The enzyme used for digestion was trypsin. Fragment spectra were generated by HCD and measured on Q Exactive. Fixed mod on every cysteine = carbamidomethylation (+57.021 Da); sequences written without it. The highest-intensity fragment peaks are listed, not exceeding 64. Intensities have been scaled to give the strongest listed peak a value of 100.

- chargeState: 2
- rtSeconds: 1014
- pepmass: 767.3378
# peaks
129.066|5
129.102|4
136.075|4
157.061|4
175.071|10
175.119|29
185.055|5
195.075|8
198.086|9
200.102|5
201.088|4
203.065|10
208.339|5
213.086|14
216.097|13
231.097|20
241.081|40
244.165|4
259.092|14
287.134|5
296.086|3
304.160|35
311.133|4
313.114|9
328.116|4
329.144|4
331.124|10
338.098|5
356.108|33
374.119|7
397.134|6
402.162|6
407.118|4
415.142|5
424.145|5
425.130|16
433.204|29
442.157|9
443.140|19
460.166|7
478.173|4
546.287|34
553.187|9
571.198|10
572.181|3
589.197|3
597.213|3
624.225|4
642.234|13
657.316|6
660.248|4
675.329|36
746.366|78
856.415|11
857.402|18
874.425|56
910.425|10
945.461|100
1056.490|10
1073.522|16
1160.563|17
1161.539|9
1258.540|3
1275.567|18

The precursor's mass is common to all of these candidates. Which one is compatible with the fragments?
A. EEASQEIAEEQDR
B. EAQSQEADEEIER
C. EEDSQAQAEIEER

Candidate C.

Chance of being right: 99%
Ions assigned: 175.071 [internal DS-CO]; 175.119 [y1]; 185.055 [internal DS-H2O]; 198.086 [internal SQ-H2O]; 200.102 [internal QA]; 201.088 [internal AE]; 203.065 [internal DS]; 216.097 [internal SQ]; 231.097 [a2]; 241.081 [b2-H2O]; 259.092 [b2]; 287.134 [y2-NH3]; 304.160 [y2]; 311.133 [internal QAE-H2O]; 313.114 [internal DSQ-H2O]; 329.144 [internal QAE]; 331.124 [internal DSQ]; 356.108 [b3-H2O]; 374.119 [b3]; 402.162 [internal DSQA]; 433.204 [y3]; 443.140 [b4-H2O]; 460.166 [internal EDSQ]; 546.287 [y4]; 571.198 [b5-H2O]; 572.181 [b5-NH3]; 642.234 [b6-H2O]; 657.316 [y5-H2O]; 660.248 [b6]; 675.329 [y5]; 746.366 [y6]; 856.415 [y7-H2O]; 857.402 [y7-NH3]; 874.425 [y7]; 945.461 [y8]; 1056.490 [y9-NH3]; 1073.522 [y9]